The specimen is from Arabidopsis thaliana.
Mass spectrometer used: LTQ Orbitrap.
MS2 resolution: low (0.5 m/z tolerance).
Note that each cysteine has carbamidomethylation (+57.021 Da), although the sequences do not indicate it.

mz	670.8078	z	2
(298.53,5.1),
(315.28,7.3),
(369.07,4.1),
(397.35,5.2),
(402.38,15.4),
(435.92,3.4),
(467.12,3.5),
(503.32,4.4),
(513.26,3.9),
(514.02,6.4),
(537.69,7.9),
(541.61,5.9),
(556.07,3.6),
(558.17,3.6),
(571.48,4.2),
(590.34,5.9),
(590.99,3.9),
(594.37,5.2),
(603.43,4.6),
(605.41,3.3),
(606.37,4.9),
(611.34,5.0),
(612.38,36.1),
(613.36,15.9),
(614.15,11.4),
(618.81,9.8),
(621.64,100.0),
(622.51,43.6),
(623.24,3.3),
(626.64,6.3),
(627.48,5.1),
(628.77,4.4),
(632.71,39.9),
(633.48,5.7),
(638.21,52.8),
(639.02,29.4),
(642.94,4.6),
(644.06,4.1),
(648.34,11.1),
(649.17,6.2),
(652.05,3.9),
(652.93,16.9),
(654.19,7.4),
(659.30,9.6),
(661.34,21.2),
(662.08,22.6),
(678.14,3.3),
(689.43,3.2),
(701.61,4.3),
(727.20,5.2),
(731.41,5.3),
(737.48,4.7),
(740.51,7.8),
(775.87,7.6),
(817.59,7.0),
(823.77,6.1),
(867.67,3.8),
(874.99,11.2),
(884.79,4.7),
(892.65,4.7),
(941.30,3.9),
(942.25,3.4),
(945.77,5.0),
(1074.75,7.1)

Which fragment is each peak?
y3 315.28
y4 402.38
y5 503.32
y8 817.59
y11 1074.75
b6 611.34
b6-H3PO4 513.26
b8-H3PO4 740.51
p-H3PO4^2 621.64
p-H2O^2 662.08

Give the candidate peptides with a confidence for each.
#1 S[Phospho]VEAGSNLTSPAK - confident, 99%

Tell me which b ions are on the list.
b6.

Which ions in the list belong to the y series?
y3, y4, y5, y8 and y11.